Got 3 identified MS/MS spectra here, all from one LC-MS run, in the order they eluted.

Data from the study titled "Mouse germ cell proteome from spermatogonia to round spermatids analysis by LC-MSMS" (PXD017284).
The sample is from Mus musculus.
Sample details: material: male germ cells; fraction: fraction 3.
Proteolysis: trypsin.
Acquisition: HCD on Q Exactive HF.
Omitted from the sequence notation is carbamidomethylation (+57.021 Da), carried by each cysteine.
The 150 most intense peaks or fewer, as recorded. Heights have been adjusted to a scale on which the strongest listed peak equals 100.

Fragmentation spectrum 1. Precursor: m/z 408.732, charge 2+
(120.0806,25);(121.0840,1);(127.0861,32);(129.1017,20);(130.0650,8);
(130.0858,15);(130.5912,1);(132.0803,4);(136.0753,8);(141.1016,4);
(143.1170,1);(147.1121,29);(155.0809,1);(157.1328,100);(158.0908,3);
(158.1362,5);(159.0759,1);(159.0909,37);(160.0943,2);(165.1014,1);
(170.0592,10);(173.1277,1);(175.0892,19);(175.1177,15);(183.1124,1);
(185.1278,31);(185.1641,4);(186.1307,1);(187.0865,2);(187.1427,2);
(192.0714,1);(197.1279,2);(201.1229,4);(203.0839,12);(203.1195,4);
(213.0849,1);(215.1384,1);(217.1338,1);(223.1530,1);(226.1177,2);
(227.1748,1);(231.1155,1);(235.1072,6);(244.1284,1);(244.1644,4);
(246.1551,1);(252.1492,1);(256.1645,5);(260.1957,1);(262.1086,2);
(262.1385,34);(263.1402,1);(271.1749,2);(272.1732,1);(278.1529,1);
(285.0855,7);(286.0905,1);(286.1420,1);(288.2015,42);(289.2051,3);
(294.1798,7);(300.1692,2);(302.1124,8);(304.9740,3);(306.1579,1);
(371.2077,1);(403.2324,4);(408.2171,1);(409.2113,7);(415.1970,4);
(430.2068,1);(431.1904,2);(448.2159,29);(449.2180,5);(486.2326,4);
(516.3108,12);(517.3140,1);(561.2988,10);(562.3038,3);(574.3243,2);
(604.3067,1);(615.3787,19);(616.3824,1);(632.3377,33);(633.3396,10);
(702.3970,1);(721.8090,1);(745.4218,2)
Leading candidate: ALALWDK (99%)
Identified fragments:
ion	m/z
a_2+	157.1328
imm(W)	159.0909
y_2+	262.1385
y_5+	632.3377
b_2+	185.1278
y_1+	147.1121
y_3+	448.2159
y_1-H2O+	129.1017
y_1-NH3+	130.0858
y_4+	561.2988
y_5+ isotope	633.3396
internal WD	302.1124
y_3+ isotope	449.2180
a_2+ isotope	158.1362
b_3+	256.1645
internal ALWD	486.2326
internal LWD	415.1970
y_4+ isotope	562.3038
internal LW	300.1692
y_3-NH3+	431.1904
y_6+	745.4218
imm(W) isotope	160.0943
b_2+ isotope	186.1307
internal LW-CO	272.1732
y_3-H2O+	430.2068
y_2-H2O+	244.1284
y_2+ isotope	263.1402
internal ALW	371.2077

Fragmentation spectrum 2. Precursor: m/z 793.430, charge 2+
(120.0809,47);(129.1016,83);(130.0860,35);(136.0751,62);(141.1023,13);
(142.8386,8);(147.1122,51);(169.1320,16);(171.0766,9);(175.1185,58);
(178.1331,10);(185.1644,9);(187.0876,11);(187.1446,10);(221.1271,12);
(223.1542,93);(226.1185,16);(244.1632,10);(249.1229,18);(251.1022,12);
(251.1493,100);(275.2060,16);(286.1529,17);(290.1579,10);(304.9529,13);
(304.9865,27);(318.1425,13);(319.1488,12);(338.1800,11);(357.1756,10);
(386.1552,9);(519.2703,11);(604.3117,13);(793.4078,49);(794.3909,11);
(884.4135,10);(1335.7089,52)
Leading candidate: HLSFIDQLIEDKK (90%)
Identified fragments:
ion	m/z
b_2+	251.1493
a_2+	223.1542
y_1-H2O+	129.1016
y_11+	1335.7089
y_1+	147.1122
imm(F)	120.0809
y_1-NH3+	130.0860
y_2+	275.2060
y_4+	519.2703
b_3+	338.1800
internal IDQ	357.1756

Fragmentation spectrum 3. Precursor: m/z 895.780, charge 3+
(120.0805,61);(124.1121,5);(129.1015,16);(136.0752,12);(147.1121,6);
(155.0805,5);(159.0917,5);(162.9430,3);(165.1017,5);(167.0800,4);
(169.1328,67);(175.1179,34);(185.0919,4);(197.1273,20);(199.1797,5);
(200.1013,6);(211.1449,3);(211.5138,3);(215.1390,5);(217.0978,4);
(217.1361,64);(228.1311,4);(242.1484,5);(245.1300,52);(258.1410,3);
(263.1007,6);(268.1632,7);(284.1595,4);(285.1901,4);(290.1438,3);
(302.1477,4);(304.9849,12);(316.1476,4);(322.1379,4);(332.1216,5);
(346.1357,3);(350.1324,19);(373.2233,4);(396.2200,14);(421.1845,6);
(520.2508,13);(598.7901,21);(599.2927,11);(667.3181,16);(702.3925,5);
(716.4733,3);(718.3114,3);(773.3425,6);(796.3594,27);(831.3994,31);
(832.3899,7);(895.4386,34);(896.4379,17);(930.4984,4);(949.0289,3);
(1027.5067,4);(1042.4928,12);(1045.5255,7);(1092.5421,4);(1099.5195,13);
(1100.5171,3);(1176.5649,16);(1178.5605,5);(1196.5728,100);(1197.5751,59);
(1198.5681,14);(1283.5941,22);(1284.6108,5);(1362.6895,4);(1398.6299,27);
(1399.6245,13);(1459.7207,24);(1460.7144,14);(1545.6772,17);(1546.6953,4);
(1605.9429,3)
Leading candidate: KQNSEMIPVAQPSVMDDIEVWLR (90%)
Identified fragments:
ion	m/z
b_2-H2O++	120.0805
y_1+	175.1179
b_7+	831.3994
y_12+	1459.7207
y_9+	1176.5649
y_12+ isotope	1460.7144
internal PVAQ	396.2200
internal PVA	268.1632
y_8+	1045.5255
imm(W)	159.0917
y_5+	702.3925
internal PSV	284.1595
b_9+	1027.5067
y_7+	930.4984
b_6+	718.3114